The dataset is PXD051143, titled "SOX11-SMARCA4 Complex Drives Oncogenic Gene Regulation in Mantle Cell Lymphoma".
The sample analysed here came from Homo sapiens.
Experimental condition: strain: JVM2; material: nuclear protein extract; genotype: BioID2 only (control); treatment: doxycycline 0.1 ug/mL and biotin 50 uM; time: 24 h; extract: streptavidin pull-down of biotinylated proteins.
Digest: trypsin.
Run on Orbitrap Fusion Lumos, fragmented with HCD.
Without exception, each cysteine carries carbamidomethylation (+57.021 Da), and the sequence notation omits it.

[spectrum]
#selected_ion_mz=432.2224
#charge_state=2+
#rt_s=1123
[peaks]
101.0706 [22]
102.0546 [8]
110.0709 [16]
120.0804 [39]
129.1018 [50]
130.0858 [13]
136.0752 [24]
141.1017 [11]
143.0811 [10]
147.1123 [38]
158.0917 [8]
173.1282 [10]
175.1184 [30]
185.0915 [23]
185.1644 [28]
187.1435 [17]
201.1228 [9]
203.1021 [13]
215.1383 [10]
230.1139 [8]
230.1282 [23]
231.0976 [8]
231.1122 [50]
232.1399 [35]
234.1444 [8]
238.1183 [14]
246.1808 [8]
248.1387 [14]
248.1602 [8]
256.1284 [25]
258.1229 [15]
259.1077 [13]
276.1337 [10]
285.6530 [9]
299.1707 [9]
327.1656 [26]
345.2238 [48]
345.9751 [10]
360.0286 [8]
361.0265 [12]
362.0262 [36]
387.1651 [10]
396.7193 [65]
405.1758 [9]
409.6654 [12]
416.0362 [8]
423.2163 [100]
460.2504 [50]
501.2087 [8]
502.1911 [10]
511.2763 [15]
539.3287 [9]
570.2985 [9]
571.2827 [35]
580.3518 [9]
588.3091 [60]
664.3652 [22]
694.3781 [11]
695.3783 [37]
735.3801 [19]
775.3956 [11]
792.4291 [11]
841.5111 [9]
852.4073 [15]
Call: QFQDLGR [almost certain]
Modifications: none | Calculated mass: 862.4297 Da | Error: +0.6 ppm | Matched intensity: 41% | Backbone bonds with an ion: 6 of 6 | Protein: Probable ATP-dependent RNA helicase DDX23 (DDX23, Q9BUQ8) | Location: 197-203 | Residues whose order the peaks leave open: none
Assignments: [(101.0706, "a1"), (120.0804, "imm. F"), (158.0917, "y1-NH3"), (175.1184, "y1"), (232.1399, "y2"), (248.1387, "a2"), (258.1229, "b2-H2O"), (259.1077, "b2-NH3"), (276.1337, "b2"), (285.6530, "y5-H2O^2"), (345.2238, "y3"), (387.1651, "b3-NH3"), (423.2163, "p-H2O^2"), (460.2504, "y4"), (501.2087, "b4-H2O"), (502.1911, "b4-NH3"), (570.2985, "y5-H2O"), (571.2827, "y5-NH3"), (588.3091, "y5"), (735.3801, "y6")]